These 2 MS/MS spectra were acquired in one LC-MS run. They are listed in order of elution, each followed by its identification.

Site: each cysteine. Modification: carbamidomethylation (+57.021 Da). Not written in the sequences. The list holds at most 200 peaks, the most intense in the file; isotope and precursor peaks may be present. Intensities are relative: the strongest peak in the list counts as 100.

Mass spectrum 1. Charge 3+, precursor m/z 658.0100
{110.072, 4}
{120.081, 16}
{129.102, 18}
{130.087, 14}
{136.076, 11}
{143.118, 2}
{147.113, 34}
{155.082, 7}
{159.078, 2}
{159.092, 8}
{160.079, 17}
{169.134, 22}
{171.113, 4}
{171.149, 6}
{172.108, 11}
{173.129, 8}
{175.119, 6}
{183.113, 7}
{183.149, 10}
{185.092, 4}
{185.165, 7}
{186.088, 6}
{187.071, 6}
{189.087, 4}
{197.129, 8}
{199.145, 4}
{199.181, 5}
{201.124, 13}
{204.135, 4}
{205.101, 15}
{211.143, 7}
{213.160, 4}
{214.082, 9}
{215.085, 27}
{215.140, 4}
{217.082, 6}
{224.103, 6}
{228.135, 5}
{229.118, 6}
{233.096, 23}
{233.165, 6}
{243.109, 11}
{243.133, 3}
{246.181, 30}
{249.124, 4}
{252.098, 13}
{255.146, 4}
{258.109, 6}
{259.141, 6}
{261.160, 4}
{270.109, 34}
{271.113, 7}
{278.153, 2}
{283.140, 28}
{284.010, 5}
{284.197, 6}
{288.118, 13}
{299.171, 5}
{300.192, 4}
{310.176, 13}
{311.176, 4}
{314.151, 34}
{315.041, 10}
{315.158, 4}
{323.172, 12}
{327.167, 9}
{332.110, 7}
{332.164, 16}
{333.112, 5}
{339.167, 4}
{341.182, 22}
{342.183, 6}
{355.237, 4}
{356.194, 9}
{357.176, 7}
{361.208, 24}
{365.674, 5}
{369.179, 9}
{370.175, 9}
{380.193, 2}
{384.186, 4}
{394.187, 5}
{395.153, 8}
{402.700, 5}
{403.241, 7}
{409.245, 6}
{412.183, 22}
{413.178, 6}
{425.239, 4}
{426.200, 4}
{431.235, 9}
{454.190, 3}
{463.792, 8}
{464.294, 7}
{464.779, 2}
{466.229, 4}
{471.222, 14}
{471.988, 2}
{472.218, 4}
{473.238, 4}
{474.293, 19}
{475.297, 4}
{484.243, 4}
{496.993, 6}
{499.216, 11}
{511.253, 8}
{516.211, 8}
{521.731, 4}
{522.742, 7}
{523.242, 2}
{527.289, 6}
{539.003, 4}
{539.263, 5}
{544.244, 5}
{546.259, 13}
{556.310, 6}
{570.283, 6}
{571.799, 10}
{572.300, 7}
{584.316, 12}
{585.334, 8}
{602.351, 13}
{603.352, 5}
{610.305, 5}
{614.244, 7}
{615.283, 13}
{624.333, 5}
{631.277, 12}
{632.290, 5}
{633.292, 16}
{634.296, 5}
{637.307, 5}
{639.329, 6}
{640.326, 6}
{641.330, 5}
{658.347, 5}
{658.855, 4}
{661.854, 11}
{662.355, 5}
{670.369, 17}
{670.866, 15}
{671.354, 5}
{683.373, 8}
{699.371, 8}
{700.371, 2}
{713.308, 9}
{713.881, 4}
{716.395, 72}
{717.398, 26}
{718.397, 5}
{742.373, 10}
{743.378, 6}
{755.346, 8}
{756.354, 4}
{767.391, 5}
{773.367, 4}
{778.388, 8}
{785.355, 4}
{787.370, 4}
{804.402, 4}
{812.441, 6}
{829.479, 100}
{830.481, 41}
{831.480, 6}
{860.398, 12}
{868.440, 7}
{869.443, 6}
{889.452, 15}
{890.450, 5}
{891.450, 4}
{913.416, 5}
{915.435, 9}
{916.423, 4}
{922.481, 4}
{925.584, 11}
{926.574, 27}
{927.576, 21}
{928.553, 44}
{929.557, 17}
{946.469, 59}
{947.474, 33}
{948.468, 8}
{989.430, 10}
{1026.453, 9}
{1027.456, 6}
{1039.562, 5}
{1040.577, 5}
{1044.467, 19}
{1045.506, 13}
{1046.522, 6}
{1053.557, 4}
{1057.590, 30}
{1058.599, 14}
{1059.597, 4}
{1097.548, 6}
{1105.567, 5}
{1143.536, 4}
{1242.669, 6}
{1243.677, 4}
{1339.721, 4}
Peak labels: 147.113 -> y1 +K, 246.181 -> y2 +V, 361.208 -> y3 +D, 474.293 -> y4 +L, 602.351 -> y5 +Q, 716.395 -> y6 +N, 829.479 -> y7 +L, 928.553 -> y8 +V, 464.779 -> y8++, 1057.590 -> y9 +E, 1242.669 -> y11 +GQ, 1339.721 -> y12 +P, 670.369 -> y12++, 713.881 -> y13++ +S, 233.096 -> b2 +MT, 332.164 -> b3 +V, 431.235 -> b4 +V, 546.259 -> b5 +D, 633.292 -> b6 +S, 787.370 -> b8 +PG, 1044.467 -> b10 +QE, 1143.536 -> b11 +V, 129.102 -> y1-H2O, 130.087 -> y1-NH3, 699.371 -> y6-NH3, 661.854 -> y12-NH3++, 215.085 -> b2-H2O, 314.151 -> b3-H2O, 615.283 -> b6-H2O, 1026.453 -> b10-H2O, 205.101 -> a2, 155.082 -> int. PG, 171.149 -> int. VV-CO, 173.129 -> int. TV-CO, 183.113 -> int. TV-H2O, 185.092 -> int. SP, 185.165 -> int. VL-CO, 186.088 -> int. GQ, 199.145 -> int. VV, 201.124 -> int. TV, 213.160 -> int. VL, 228.135 -> int. LN, 229.118 -> int. EV, 243.109 -> int. NQ, 258.109 -> int. QE, 283.140 -> int. PGQ, 300.192 -> int. TVV, 339.167 -> int. QEV-H2O, 356.194 -> int. LNQ, 357.176 -> int. QEV, 370.175 -> int. SPGQ, 412.183 -> int. PGQE, 471.222 -> int. NQLD, 511.253 -> int. PGQEV, 624.333 -> int. PGQEVL, 315.158 -> b3-H2O iso1, 475.297 -> y4 iso1, 603.352 -> y5 iso1, 634.296 -> b6 iso1, 662.355 -> y12-NH3++ iso1, 670.866 -> y12++ iso1, 700.371 -> y6-NH3 iso1, 717.398 -> y6 iso1, 718.397 -> y6 iso2, 830.481 -> y7 iso1, 831.480 -> y7 iso2, 929.557 -> y8 iso1, 1027.456 -> b10-H2O iso1, 1058.599 -> y9 iso1, 1059.597 -> y9 iso2, 1243.677 -> y11 iso1
Best candidate: MTVVDSPGQEVLNQLDVK
Assignment confidence: secure
Calculated mass: 1970.9983 Da
Error: +5.0 ppm
Matched intensity: 50%
Cleavages seen: 16 of 17
Precursor neutral mass: 1971.008 Da

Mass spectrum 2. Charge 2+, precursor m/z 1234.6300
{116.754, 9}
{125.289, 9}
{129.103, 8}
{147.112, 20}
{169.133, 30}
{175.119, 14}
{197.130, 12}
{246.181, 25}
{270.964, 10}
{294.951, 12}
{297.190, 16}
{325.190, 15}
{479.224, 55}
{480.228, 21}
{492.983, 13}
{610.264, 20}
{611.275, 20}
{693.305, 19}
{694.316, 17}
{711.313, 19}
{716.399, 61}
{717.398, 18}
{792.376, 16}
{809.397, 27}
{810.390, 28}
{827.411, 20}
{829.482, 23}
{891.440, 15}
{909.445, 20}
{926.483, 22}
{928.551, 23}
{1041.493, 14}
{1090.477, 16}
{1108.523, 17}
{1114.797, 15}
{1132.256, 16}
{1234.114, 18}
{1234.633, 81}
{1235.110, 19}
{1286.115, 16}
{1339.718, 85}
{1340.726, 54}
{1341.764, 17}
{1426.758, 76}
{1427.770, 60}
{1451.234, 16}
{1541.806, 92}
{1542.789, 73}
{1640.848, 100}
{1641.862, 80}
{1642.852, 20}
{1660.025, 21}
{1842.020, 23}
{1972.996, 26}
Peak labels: 147.112 -> y1 +K, 246.181 -> y2 +V, 716.399 -> y6, 829.482 -> y7 +L, 928.551 -> y8 +V, 1339.718 -> y12, 1426.758 -> y13 +S, 1541.806 -> y14 +D, 1640.848 -> y15 +V, 325.190 -> b4, 827.411 -> b9, 926.483 -> b10 +V, 1041.493 -> b11 +D, 129.103 -> y1-H2O, 479.224 -> b6-NH3, 610.264 -> b7-NH3, 711.313 -> b8-NH3, 809.397 -> b9-H2O, 810.390 -> b9-NH3, 909.445 -> b10-NH3, 169.133 -> int. PV-CO, 197.130 -> int. PV, 480.228 -> b6-NH3 iso1, 717.398 -> y6 iso1, 1340.726 -> y12 iso1, 1427.770 -> y13 iso1, 1641.862 -> y15 iso1, 1642.852 -> y15 iso2
Best candidate: AGPVGNMTVVDSPGQEVLNQLDVK at M+1
Assignment confidence: probable
Calculated mass: 2466.2424 Da
Matched intensity: 66%
Cleavages seen: 10 of 23
Precursor neutral mass: 2467.245 Da (M+1 peak)

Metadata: The sample is from Homo sapiens. The experiment used HCD for fragmentation.